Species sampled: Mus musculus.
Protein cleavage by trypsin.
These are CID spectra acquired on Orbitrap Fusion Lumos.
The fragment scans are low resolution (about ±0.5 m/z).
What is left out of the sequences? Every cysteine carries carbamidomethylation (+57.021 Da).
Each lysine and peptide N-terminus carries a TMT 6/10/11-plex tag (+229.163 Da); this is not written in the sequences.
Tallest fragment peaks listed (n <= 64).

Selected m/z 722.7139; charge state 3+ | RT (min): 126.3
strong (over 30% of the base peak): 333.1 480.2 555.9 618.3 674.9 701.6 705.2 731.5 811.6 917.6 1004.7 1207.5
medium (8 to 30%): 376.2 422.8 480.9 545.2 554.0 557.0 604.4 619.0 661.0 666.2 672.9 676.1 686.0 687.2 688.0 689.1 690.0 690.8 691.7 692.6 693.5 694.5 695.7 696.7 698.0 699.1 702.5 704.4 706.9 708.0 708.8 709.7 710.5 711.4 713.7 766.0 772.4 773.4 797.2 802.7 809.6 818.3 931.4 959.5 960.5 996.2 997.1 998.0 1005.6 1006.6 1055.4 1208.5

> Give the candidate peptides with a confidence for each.
  KQEDFELLCPDGTR 0.99

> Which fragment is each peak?
333.1 [y3]; 545.2 [y5]; 705.2 [y6]; 818.3 [y7]; 931.4 [y8]; 1207.5 [y10]; 604.4 [y10++]; 422.8 [b3++]; 959.5 [b4]; 480.2 [b4++]; 554.0 [b5++]; 618.3 [b6++]; 674.9 [b7++]; 731.5 [b8++]; 811.6 [b9++]; 917.6 [b11++]; 960.5 [b4 isotope]; 1208.5 [y10 isotope]

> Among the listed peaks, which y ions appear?
y3, y5, y6, y7, y8 and y10.

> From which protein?
Serotransferrin (Tf, Q921I1), residues 575 to 588; number of other genes with the same peptide: 1.